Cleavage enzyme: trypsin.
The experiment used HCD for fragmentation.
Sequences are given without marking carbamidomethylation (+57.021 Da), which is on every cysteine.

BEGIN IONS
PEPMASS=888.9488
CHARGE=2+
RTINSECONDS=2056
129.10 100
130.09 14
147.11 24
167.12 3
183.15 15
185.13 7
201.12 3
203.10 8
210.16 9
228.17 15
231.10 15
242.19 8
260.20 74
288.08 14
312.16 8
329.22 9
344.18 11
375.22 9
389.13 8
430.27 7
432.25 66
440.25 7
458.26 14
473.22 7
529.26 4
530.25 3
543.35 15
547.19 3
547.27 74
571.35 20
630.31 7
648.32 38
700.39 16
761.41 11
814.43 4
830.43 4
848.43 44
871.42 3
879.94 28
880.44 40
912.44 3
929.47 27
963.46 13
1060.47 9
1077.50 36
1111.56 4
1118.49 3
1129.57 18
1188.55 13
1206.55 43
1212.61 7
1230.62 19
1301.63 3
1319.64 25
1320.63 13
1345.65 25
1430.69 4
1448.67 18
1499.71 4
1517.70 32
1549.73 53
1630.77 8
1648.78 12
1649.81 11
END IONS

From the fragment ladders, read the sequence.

A precursor at m/z 888.9488 with charge 2+ means a neutral mass of 1775.883 Da.

y series, reading in from the C-terminus, initial value water plus a proton (19.018):
y1 147.11: +128.09 = K
y2 260.20: +113.09 = L/I
y3 375.22: +115.02 = D
y4 432.25: +57.03 = G
y5 547.27: +115.02 = possibly D
y6 648.32: +101.05 = T
y7 761.41: +113.09 = L/I
y8 848.43: +87.02 = S
y9 963.46: +115.03 = D
y10 1077.50: +114.04 = N
y11 1206.55: +129.05 = E
y12 1319.64: +113.09 = L/I
y13 1448.67: +129.03 = E
y14 1549.73: +101.06 = T
y15 1648.78: +99.05 = V
From the final y ion to the whole peptide (MH+): 128.11 = K

b ladder from the N-terminus, baseline proton = 1.007:
b2 228.17: +227.16 = possibly K + V (order not shown)
b3 329.22: +101.05 = T
b4 458.26: +129.04 = E
b5 571.35: +113.09 = L/I
b6 700.39: +129.04 = E
b7 814.43: +114.04 = N
b8 929.47: +115.04 = D
b10 1129.57: +200.10 = possibly L/I + S, or T + V (order not shown)
b11 1230.62: +101.05 = T
b12 1345.65: +115.03 = possibly D
b14 1517.70: +172.05 = possibly D + G (order not shown)
b15 1630.77: +113.07 = L/I
End of the b ladder to MH+ - H2O: 128.11 = K

These steps get as far as KVTELENDSLT[115.03 Da]GDLK, leaving the gaps open. Read L as L or I.

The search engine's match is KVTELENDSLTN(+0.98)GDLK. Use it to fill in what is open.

115.03 Da is N(+0.98), whose residues add up to 115.027.
Total: 1775.879 Da calculated, 1775.883 Da from the precursor.

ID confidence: 99%
Fragment assignments: y1-H2O 129.10 | y2 260.20 | y5 547.27 | y4 432.25 | y14 1549.73 | y8 848.43 | y11 1206.55 | precursor-NH3²⁺ 880.44 | y6 648.32 | y10 1077.50 | b14 1517.70 | precursor-H2O²⁺ 879.94 | b8 929.47 | b12 1345.65 | y12 1319.64 | y1 147.11 | b5 571.35 | b11 1230.62 | y13 1448.67 | b10 1129.57 | b6 700.39 | b2 228.17 | TE internal 231.10 | a5 543.35 | y1-NH3 130.09 | b4 458.26 | N(+0.98)GD internal 288.08 | y9 963.46 | y11-H2O 1188.55 | y15 1648.78 | y7 761.41 | TEL internal 344.18 | y10-NH3 1060.47 | b2-H2O 210.16 | y3 375.22 | b3 329.22 | y2-H2O 242.19 | TN(+0.98)GD internal 389.13 | TE-CO internal 203.10 | b15 1630.77 | b11-H2O 1212.61 | b4-H2O 440.25 | y9-H2O²⁺ 473.22 | y6-H2O 630.31 | a4 430.27 | b10-H2O 1111.56 | y5-H2O 529.26 | b7 814.43 | y8-H2O 830.43 | y13-H2O 1430.69 | VT internal 201.12 | b8-NH3 912.44 | y12-H2O 1301.63 | y5-NH3 530.25